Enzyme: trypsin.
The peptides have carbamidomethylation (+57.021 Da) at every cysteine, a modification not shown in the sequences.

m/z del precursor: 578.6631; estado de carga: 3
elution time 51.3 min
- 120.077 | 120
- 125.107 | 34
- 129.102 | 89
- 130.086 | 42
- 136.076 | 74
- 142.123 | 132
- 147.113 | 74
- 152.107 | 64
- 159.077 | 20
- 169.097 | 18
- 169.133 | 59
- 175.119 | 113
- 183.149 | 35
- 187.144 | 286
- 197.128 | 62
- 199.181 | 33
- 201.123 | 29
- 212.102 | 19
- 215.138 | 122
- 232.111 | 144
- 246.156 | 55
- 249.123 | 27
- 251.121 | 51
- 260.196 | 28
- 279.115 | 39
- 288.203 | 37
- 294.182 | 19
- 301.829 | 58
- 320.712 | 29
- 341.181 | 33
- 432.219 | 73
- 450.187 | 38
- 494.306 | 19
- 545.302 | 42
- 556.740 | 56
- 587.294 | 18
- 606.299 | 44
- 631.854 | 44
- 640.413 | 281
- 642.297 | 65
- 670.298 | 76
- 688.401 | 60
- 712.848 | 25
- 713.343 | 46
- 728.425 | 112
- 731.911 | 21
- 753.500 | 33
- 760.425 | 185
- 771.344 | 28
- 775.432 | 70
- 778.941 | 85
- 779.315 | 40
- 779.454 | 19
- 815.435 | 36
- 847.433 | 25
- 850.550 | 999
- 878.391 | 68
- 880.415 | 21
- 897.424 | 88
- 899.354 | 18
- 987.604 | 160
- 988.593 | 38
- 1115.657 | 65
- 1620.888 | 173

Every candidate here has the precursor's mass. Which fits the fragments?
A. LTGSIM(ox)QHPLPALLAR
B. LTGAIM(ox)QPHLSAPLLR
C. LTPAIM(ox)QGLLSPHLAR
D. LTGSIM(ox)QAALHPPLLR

A (LTGSIM(ox)QHPLPALLAR).

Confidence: secure, 99%
What each peak is:
int(TG) 159.08
int(PA) 169.10
y1 175.12
a2 187.14
b2-H2O 197.13
int(SI) 201.12
b2 215.14
y2 246.16
y6++ 320.71
b4-H2O 341.18
y9++ 494.31
y11++ 631.85
y6 640.41
y12++ 688.40
y14-CH4SO++ 728.43
y13++ 731.91
y7 753.50
y14++ 760.43
y8 850.55
y9 987.60
y10 1115.66
y15 1620.89